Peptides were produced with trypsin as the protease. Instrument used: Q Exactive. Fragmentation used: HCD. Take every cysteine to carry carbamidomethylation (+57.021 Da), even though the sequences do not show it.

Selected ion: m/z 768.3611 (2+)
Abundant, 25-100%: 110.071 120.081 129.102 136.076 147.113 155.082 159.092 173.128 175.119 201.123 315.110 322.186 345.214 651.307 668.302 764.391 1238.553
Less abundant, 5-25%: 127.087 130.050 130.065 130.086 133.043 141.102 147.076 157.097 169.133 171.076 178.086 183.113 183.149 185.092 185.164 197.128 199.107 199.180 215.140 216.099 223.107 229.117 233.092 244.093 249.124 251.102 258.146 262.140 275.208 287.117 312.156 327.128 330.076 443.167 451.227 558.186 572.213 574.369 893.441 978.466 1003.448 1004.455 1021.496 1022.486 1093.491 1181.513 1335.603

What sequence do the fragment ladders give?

In neutral form, the 2+ precursor at m/z 768.3611 has a mass of 1534.708 Da.

y series from the C-terminal end, starting value H2O + H+ (19.018):
y1 175.119: +156.101 = R
y2 322.186: +147.067 = F
y3 451.227: +129.041 = E
y5 651.307: +200.080 = maybe A + E; order not shown
y6 764.391: +113.084 = L/I
y7 893.441: +129.050 = E
y8 1021.496: +128.055 = Q
y9 1181.513: +160.017 = C(+57.02)
y10 1238.553: +57.040 = G
y11 1335.603: +97.050 = P
Remaining mass between the last y ion and MH+: 200.11 = maybe L/I + S, or T + V; order not shown

The steps fix (200.11 Da)PGCQEL(200.080 Da)EFR, where a mass stands for residues that they leave open. Each L may be isoleucine.

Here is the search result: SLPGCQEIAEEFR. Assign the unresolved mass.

- SL: calculated 200.116, observed 200.11
- AE: calculated 200.080, observed 200.080
Calculated mass 1534.709 Da; observed 1534.708 Da.

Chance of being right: 99%
Peak annotations: 173.128 = a2+, 201.123 = b2+, 175.119 = y1+, 120.081 = imm. F, 1238.553 = y10+, 651.307 = y5+, 764.391 = y6+, 315.110 = PGC internal, 322.186 = y2+, 668.302 = y11++, 1335.603 = y11+, 1021.496 = y8+, 893.441 = y7+, 133.043 = imm. C(cam), 1181.513 = y9+, 451.227 = y3+, 443.167 = PGCQ internal, 183.113 = b2-H2O+, 1004.455 = y8-NH3+, 572.213 = PGCQE internal